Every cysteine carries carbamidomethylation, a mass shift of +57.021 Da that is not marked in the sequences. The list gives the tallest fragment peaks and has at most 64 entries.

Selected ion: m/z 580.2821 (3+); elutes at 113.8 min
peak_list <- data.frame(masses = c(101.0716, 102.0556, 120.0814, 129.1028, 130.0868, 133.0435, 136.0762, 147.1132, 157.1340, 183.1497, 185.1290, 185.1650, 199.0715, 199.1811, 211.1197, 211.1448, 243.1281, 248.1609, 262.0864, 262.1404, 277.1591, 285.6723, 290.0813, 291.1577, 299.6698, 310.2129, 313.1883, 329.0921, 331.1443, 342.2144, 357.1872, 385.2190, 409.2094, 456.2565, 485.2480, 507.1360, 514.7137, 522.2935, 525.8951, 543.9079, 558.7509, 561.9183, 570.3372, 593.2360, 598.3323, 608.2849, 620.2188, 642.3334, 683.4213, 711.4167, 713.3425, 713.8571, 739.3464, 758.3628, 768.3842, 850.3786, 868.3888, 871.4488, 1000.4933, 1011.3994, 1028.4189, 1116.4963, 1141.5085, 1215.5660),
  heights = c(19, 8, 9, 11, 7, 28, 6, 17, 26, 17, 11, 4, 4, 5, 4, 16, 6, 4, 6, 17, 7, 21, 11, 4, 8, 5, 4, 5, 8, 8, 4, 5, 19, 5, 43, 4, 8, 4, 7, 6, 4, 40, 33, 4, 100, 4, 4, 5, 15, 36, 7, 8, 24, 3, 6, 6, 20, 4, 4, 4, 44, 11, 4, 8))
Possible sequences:
1) AREQLICECGLFDK [high]
Modifications: only the fixed ones
Monoisotopic mass: 1737.8178 Da
Precursor error: +3.8 ppm
Source protein: Polyunsaturated fatty acid 5-lipoxygenase (ALOX5, P09917)
Residues: 411-424
Organism: Homo sapiens
Measured neutral mass: 1737.824 Da
Ions assigned: b5 (598.3323); y8 (1028.4189); b4 (485.2480); b6 (711.4167); a5 (570.3372); immonium C(cam) (133.0435); y6 (739.3464); y7 (868.3888); y3 (409.2094); immonium Q (101.0716); y1 (147.1132); y2 (262.1404); a6 (683.4213); y1-H2O (129.1028); int. CE (290.0813); immonium F (120.0814); b5^2 (299.6698); int. CGL (331.1443); immonium E (102.0556); y8^2 (514.7137); y1-NH3 (130.0868); y7-H2O (850.3786); int. CE-CO (262.0864); b4^2 (243.1281); y4 (522.2935); y8-NH3 (1011.3994); b5-NH3^2 (291.1577); int. CECG (507.1360); b3 (357.1872); b2-NH3 (211.1197); b8 (1000.4933); y9 (1141.5085); b7 (871.4488)

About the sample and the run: The sample was obtained from Homo sapiens. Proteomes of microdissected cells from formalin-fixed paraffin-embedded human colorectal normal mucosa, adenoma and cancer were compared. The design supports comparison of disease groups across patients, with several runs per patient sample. The sample: material: colorectal tissue, microdissected cells (FFPE); clinical group: adenoma. Digested with trypsin. Peptides were fragmented with HCD.